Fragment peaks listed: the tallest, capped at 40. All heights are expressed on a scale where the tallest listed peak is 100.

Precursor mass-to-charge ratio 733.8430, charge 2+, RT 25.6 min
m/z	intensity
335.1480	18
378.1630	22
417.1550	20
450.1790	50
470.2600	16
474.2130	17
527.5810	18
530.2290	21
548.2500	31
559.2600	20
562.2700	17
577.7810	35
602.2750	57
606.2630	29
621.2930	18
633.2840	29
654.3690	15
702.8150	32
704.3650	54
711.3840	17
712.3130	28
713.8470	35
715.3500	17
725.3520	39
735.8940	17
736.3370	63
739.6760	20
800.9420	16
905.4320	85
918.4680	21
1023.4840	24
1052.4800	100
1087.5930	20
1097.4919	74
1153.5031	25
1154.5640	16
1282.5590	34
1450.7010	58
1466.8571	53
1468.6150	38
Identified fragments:
335.15	y2
450.18	y3
905.43	y7
1052.48	y8
1153.50	y9
1282.56	y10
Rank 1: ALETM[Oxidation]GLWVDC[Carbamidomethyl]R 99%
Modifications: oxidation on M5 and carbamidomethylation on C11
Intensity explained: 24%
Backbone bonds with an ion: 6 of 11
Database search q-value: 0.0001
Source protein: Platelet glycoprotein IX (GP9, P14770)
Location: 28-39
Organism: Homo sapiens
Measured neutral mass: 1465.671 Da
Order not shown by the fragments: A1-L2, G6-V9, C11-R12

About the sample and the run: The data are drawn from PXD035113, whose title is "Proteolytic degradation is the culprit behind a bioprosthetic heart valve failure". The sample was obtained from Homo sapiens. The digest was prepared with trypsin. Mass spectrometer: maXis.